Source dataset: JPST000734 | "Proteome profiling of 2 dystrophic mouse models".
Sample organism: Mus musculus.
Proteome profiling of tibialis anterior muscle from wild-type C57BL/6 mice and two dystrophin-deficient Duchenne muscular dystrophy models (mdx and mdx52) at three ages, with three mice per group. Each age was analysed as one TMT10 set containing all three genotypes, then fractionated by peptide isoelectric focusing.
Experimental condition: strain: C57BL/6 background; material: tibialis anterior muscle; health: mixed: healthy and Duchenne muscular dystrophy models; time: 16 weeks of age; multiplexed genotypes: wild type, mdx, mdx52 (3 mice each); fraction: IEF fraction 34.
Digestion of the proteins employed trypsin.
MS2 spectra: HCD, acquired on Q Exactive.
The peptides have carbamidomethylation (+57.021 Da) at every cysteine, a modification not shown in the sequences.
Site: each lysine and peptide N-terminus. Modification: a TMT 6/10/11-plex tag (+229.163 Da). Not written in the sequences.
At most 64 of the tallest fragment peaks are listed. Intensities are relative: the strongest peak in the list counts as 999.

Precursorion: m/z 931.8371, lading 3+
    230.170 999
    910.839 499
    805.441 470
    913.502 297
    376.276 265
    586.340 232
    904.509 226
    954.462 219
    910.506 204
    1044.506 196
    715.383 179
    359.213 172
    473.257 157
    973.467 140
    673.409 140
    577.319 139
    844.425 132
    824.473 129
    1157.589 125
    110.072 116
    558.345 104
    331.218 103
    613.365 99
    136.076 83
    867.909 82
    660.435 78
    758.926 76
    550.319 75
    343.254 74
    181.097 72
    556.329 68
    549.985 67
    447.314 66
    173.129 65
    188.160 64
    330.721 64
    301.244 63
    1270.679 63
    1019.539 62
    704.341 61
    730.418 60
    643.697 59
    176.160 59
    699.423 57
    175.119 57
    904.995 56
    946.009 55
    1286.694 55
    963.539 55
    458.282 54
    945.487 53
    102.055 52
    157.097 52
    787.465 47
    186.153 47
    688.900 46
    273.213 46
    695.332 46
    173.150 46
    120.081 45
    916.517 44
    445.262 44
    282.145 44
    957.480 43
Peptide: ENLEEEAIIM(ox)KDVPNW(diox)K (85%) / anything else (15%)
Theoretical neutral mass: 2792.4875 Da
Share of listed intensity explained: 59%
Cleavages seen: 14 of 16
Order not shown by the fragments: P14-W16
Peak labels:
imm. E	102.055
intact tag	230.170
a1	331.218
b1	359.213
y1	376.276
a2	445.262
b2	473.257
a3	558.345
y2-NH3	577.319
b3	586.340
y7++	688.900
b4	715.383
y4	805.441
b5	844.425
y5	904.509
parent-CH4SO+++	910.506
parent-CH4SO+++ isotope	910.839
b6	973.467
y6	1019.539
b7	1044.506
b8	1157.589
b9	1270.679